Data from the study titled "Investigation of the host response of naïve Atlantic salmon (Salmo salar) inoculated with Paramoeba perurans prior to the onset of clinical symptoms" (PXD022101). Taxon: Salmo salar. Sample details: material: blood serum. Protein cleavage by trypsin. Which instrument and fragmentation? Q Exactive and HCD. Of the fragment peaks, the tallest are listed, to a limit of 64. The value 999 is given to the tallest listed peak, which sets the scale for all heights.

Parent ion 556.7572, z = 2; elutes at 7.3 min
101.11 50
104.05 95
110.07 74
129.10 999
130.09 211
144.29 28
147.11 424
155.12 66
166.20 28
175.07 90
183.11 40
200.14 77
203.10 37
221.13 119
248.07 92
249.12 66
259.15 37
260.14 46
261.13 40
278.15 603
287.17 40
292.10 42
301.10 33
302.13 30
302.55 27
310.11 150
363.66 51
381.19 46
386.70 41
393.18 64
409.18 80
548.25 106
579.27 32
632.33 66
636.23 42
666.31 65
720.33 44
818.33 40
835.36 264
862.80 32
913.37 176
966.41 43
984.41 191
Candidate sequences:
1. KASC[+57.0215]SSVDMK: very strong, 99%
Mods: carbamidomethylation on C4 | Formula: C43H77N13O17S2 | Error: -0.3 ppm | Intensity explained: 79% | Backbone bonds with an ion: 7 of 9 | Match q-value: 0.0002 | Organism: Salmo salar | Residues whose order the peaks leave open: S5-V7
Peak annotations:
101.11,a1
104.05,imm(M)
129.10,y1-H2O
130.09,y1-NH3
147.11,y1
175.07,int. SS
183.11,b2-NH3
200.14,b2
248.07,int. SC[+57.0215]
260.14,y2-H2O
261.13,y2-NH3
278.15,y2
287.17,b3
302.13,b6-H2O++
393.18,y3
409.18,b8-H2O++
548.25,prec-NH3++
666.31,y6
720.33,b7
818.33,b8-NH3
835.36,b8
913.37,y8
966.41,b9
984.41,y9